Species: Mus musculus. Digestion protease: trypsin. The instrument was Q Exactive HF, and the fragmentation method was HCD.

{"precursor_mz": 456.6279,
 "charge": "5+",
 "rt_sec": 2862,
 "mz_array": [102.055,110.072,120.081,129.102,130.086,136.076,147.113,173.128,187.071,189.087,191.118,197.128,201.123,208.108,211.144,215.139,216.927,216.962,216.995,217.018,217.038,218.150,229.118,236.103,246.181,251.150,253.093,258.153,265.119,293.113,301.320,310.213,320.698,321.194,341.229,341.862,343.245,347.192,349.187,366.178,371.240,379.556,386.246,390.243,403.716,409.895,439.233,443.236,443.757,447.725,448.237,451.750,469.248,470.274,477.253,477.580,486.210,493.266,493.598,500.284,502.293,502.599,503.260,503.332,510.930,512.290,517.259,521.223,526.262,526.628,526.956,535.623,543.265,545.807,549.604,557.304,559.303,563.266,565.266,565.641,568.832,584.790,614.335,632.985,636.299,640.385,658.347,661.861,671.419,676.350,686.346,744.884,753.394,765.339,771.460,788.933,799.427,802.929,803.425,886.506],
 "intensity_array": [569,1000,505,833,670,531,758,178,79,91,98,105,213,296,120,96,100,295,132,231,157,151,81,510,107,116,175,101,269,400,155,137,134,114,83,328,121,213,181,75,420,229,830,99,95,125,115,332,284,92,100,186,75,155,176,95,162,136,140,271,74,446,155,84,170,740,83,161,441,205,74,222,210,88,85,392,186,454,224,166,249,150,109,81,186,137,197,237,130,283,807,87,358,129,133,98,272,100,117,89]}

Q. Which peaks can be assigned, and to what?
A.
147.113	y1 +K
390.243	y3 +SR
503.332	y4 +I
640.385	y5 +H
320.698	y5(2+)
545.807	y9(2+)
614.335	y10(2+) +H
409.895	y10(3+)
448.237	y11(3+) +D
477.253	y12(3+) +S
510.930	y13(3+) +T
293.113	b2 +YE
521.223	b4 +ID
129.102	y1-18
130.086	y1-17
265.119	a2
102.055	imm. E
110.072	imm. H
136.076	imm. Y

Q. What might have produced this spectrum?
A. YEIDLDTSDHAHLEHISRK, 99%
Likely also present: RTLEGELHDLRGQVAK, charge 4, m/z 456.25; its peaks: y2 218.150, b3 371.240, b4 500.284, b5 557.304, b6 686.346, b7 799.427, y8 886.506